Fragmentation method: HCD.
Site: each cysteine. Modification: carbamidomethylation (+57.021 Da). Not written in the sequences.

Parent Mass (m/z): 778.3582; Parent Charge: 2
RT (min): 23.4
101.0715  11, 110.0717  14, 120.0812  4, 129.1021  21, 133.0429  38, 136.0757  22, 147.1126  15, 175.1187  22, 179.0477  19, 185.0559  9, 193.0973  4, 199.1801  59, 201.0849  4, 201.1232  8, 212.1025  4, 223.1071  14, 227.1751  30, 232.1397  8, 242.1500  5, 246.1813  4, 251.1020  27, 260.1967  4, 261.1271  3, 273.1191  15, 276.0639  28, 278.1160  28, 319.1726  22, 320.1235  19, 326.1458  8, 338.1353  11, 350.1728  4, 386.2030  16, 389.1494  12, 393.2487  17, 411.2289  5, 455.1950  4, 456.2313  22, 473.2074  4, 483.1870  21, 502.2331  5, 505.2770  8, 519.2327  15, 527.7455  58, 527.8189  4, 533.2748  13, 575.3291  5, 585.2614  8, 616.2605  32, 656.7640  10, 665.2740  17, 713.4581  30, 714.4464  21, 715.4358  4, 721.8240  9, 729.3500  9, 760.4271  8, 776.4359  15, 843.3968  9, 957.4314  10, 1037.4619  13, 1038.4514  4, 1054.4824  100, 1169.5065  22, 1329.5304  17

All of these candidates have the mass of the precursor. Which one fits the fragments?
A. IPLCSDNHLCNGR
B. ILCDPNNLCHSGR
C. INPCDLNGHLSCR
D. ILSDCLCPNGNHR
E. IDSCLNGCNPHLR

ILCDPNNLCHSGR, choice B. How many b and y ions does each candidate match? 3 for A, 16 for B, 5 for C, 5 for D and 2 for E.

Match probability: 99%
Peak annotations:
H immonium 110.07
C(cam) immonium 133.04
y1 175.12
a2 199.18
int(PN) 212.10
b2 227.18
y2 232.14
int(CD) 276.06
y3 319.17
int(PNN) 326.15
int(LCD) 389.15
y4 456.23
b4 502.23
y9-17^2 519.23
y9^2 527.75
y10^2 585.26
y5 616.26
y11-17^2 656.76
y11^2 665.27
y6 729.35
y7 843.40
y8 957.43
y9-17 1037.46
y9 1054.48
y10 1169.51
y11 1329.53